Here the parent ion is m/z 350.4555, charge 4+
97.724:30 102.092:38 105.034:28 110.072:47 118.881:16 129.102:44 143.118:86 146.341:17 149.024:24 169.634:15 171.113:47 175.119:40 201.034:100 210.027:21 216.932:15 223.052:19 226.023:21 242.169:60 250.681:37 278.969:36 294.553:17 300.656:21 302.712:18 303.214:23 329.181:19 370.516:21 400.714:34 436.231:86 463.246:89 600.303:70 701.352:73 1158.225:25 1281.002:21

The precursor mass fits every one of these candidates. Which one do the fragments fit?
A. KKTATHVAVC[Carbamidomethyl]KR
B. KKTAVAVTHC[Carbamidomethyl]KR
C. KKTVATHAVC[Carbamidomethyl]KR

B.

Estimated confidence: 99%
Peak labels: 110.072 Imm-H, 129.102 b2++, 171.113 b3-NH3++, 175.119 y1, 300.656 y4++, 303.214 y2, 400.714 y6++, 436.231 y7++, 463.246 y3, 600.303 y4, 701.352 y5